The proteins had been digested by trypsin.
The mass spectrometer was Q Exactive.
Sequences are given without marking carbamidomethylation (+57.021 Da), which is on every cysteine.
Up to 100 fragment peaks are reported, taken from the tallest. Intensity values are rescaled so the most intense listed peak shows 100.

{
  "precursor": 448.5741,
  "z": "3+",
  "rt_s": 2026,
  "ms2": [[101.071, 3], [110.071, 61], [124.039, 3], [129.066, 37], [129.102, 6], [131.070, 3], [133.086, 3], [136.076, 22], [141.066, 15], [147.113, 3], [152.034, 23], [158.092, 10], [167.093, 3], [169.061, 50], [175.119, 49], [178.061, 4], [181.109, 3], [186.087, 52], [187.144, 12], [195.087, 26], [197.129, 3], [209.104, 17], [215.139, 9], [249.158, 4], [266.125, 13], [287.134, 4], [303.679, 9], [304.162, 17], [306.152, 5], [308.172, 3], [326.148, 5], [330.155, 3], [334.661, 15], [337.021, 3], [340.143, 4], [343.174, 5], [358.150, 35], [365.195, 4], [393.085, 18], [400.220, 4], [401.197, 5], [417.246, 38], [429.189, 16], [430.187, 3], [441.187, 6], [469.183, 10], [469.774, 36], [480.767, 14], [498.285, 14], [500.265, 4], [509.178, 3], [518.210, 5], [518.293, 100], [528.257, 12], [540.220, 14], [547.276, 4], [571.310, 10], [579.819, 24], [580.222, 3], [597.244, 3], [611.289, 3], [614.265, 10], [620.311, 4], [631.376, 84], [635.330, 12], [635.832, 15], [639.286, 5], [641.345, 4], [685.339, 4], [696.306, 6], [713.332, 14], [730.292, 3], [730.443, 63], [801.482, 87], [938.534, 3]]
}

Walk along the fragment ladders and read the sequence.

From precursor m/z 448.5741 and charge 3+, the neutral mass comes to 1342.700 Da.

y ions, from the C-terminus, starting at water plus a proton (19.018):
y1 175.119: +156.101 = R
y2 304.162: +129.043 = E
y3 417.246: +113.084 = L/I
y4 518.293: +101.047 = T
y5 631.376: +113.083 = L/I
y6 730.443: +99.067 = V
y7 801.482: +71.039 = A
y8 938.534: +137.052 = H
Remaining mass between the last y ion and MH+: 405.17 = a stretch of undetermined residues

b ions in order from the N-terminus, measured from a proton (1.007):
b2 186.087: +185.080 = a gap consistent with A + N, or G + Q
b? 614.265: +428.178 = a stretch of undetermined residues
b? 713.332: +99.067 = V

Joining the ladders at b 186.087 and y 938.534: 220.09 = a gap consistent with G + Y

That gives [gap 185.080][gap 220.09]HAVLTLER; these steps do not settle the rest. Read L as L or I.

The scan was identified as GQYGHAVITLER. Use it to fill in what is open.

Gap 185.080 -> GQ (185.080)
Gap 220.09 -> YG (220.085)
Total: 1342.699 Da calculated, 1342.700 Da from the precursor.

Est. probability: 0.99
Matched peaks: 101.071 = Q immonium | 110.071 = H immonium | 136.076 = Y immonium | 158.092 = a(2) | 167.093 = internal GH-CO | 169.061 = b(2)-NH3 | 175.119 = y(1) | 181.109 = internal HA-CO | 186.087 = b(2) | 187.144 = internal IT-CO | 195.087 = internal GH | 197.129 = internal IT-H2O | 209.104 = internal HA | 215.139 = internal IT | 266.125 = internal GHA | 287.134 = y(2)-NH3 | 304.162 = y(2) | 308.172 = internal HAV | 358.150 = internal YGH | 365.195 = internal GHAV | 400.220 = y(3)-NH3 | 417.246 = y(3) | 429.189 = internal YGHA | 469.774 = y(8)(2+) | 498.285 = y(9)(2+) | 518.293 = y(4) | 579.819 = y(10)(2+) | 597.244 = b(6)-NH3 | 614.265 = b(6) | 631.376 = y(5) | 635.330 = y(11)-NH3(2+) | 635.832 = y(11)-NH3(2+)+i | 685.339 = a(7) | 696.306 = b(7)-NH3 | 713.332 = b(7) | 730.443 = y(6) | 801.482 = y(7) | 938.534 = y(8)